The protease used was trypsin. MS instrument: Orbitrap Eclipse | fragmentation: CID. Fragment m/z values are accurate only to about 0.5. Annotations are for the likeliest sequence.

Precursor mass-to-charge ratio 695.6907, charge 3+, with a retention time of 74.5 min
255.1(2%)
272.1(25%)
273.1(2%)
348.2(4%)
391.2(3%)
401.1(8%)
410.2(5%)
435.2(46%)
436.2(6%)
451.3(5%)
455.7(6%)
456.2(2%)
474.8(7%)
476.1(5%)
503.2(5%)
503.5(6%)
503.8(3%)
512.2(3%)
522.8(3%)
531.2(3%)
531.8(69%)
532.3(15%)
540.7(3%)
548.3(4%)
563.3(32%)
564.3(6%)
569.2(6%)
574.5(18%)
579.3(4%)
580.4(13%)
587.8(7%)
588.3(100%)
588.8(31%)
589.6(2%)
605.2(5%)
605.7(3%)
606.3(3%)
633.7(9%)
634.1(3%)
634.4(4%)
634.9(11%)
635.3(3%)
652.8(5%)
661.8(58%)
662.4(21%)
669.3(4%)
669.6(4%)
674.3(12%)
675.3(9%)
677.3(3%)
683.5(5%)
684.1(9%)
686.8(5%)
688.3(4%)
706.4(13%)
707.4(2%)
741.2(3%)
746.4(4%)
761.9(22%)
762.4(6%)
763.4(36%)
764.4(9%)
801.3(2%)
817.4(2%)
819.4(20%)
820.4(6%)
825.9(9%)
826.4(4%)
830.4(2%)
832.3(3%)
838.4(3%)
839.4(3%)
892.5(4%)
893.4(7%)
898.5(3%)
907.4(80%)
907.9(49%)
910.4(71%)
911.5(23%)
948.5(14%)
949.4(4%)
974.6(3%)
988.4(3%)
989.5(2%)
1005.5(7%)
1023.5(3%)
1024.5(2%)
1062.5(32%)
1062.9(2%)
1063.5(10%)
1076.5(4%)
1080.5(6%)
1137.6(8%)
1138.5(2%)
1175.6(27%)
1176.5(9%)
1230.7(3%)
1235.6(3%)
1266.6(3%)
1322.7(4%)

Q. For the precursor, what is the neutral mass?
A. 2084.050 Da, obtained as 3 × (m/z − 1.00728).

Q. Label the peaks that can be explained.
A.
| m/z | ion |
|---|---|
| 272.1 | y2 |
| 435.2 | y3 |
| 563.3 | y4 |
| 763.4 | y6 |
| 910.4 | y7 |
| 1023.5 | y8 |
| 512.2 | y8^2 |
| 1080.5 | y9 |
| 1137.6 | y10 |
| 1266.6 | y11 |
| 633.7 | y11^2 |
| 605.2 | b3 |
| 706.4 | b4 |
| 819.4 | b5 |
| 948.5 | b6 |
| 1005.5 | b7 |
| 1062.5 | b8 |
| 531.8 | b8^2 |
| 1175.6 | b9 |
| 588.3 | b9^2 |
| 1322.7 | b10 |
| 661.8 | b10^2 |
| 761.9 | b12^2 |
| 825.9 | b13^2 |
| 907.4 | b14^2 |
| 255.1 | y2-NH3 |
| 674.3 | y5-H2O |
| 746.4 | y6-NH3 |
| 893.4 | y7-NH3 |
| 436.2 | y3 isotope |
| 564.3 | y4 isotope |
| 707.4 | b4 isotope |
| 764.4 | y6 isotope |
| 820.4 | b5 isotope |
| 911.5 | y7 isotope |
| 949.4 | b6 isotope |
| 1024.5 | y8 isotope |
| 1138.5 | y10 isotope |
| 1176.5 | b9 isotope |

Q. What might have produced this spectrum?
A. (+304.21)-ANDTIEGGIFAEQYPR
Reliability: almost certain

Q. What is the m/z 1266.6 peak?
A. The annotation at m/z 1266.6 is y11, which stands for the last 11 residues (EGGIFAEQYPR), charge 1+.

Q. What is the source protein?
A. 3-oxoacyl-[acyl-carrier-protein] synthase, KASII (KY5_4558c, A0A291QDI7), residues 307 to 322.